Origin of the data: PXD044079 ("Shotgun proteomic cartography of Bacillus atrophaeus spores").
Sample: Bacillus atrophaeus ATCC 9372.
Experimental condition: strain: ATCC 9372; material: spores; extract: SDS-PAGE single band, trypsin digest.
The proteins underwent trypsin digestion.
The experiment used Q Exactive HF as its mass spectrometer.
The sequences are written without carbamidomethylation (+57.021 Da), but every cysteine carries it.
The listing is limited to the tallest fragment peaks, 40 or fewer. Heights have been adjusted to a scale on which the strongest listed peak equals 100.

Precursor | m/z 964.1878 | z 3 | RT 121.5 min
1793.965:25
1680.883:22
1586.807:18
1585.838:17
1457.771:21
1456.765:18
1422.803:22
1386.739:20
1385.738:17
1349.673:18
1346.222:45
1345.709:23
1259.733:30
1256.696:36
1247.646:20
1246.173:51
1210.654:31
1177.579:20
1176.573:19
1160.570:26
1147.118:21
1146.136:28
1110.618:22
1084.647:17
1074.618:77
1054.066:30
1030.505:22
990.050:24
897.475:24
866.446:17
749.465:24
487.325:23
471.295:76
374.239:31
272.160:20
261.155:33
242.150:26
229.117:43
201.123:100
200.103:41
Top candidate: TVAQAEALEAILEEYGKPIDYVINIK [confident, 99%]
Molecular formula: C132H212N30O42; Monoisotopic mass: 2889.5375 Da; Error: +1.4 ppm; Cleavages seen: 14 of 25; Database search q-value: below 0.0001; From protein: Adenylate kinase (adk, A0ABN3ZL80); Position in protein: 89-114; Protein's organism: Bacillus atrophaeus
Assignments: {"200.103": "int(AQ)", "201.123": "b2", "229.117": "int(ID)", "272.160": "b3", "374.239": "y3", "487.325": "y4", "749.465": "y6", "897.475": "y15++", "1054.066": "y18++", "1074.618": "y9", "1110.618": "y19++", "1146.136": "y20++", "1210.654": "b12", "1246.173": "y22++", "1259.733": "y11", "1345.709": "y24++", "1346.222": "y24++ iso1", "1386.739": "y25-NH3++", "1422.803": "y12", "1680.883": "y14", "1793.965": "y15"}